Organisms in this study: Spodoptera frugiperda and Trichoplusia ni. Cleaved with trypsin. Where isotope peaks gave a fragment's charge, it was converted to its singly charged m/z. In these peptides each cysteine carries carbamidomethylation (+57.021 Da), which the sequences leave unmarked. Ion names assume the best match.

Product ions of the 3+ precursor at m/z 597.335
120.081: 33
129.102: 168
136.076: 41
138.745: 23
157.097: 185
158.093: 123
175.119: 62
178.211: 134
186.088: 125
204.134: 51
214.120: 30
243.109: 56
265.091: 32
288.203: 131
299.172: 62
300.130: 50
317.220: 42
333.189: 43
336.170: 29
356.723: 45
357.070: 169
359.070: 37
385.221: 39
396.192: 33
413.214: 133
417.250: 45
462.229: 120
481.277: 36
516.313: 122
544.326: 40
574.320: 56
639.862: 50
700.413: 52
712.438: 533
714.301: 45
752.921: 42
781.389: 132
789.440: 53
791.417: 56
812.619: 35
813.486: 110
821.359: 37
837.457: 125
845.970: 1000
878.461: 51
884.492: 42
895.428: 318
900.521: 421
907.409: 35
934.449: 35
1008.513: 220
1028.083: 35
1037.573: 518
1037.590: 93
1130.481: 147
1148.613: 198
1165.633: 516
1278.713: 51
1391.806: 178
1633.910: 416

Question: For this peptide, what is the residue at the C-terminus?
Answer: Arginine, R.

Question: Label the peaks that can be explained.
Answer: 175.119 y1 +R; 288.203 y2 +L; 417.250 y3 +E; 516.313 y4 +V; 712.438 y6 +PV; 356.723 y6++; 813.486 y7 +T; 900.521 y8 +S; 1037.573 y9 +H; 1165.633 y10 +Q; 1278.713 y11 +I; 639.862 y11++; 1391.806 y12 +L; 1633.910 y15 +GGQ; 845.970 y16++ +G; 157.097 b2 +VG; 214.120 b3 +G; 158.093 y1-NH3; 1148.613 y10-NH3; 574.320 y10-H2O++; 837.457 y16-NH3++; 129.102 a2; 186.088 int. GQ; 243.109 int. GGQ; 299.172 int. GQL; 300.130 int. GGGQ

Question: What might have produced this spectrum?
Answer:
1. VGGGQLIQHSTPVVELR (confidence 99%)

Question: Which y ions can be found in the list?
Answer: y1, y2, y3, y4, y6, y7, y8, y9, y10, y11, y12, y15 and y16.

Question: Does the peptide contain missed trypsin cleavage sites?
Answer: Count: 0.

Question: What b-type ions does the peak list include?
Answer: b2 and b3.